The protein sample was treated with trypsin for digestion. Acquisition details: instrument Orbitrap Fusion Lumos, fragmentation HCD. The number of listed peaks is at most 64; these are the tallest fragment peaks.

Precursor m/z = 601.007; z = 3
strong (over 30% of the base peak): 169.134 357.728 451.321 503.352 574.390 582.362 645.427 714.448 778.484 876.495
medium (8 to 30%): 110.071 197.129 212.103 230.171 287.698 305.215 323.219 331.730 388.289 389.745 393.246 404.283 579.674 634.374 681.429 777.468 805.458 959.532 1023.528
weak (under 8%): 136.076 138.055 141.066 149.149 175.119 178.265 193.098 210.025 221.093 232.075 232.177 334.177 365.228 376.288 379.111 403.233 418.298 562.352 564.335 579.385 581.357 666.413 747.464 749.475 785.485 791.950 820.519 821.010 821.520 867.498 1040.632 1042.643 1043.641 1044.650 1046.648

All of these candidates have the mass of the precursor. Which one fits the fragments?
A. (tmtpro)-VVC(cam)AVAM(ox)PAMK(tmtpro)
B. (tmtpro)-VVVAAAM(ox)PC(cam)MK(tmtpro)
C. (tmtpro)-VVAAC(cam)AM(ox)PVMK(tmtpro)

Answer: C
b and y ions matched to peaks: 4 for A, 4 for B and 12 for C.

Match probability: 99%
Ion assignments: y2 = 582.362, y4 = 778.484, y1 = 451.321, b4 = 645.427, b3 = 574.390, b2 = 503.352, PV-CO internal = 169.134, b6 = 876.495, b1 = 404.283, b5 = 805.458, y3 = 681.429, whole tag = 305.215, PV internal = 197.129, b7 = 1023.528, prec-CH4SO 3+ = 579.674, a5 = 777.468, y4 2+ = 389.745, b7-CH4SO = 959.532, a1 = 376.288, AC(cam) internal = 232.075, C(cam)AM(ox) internal = 379.111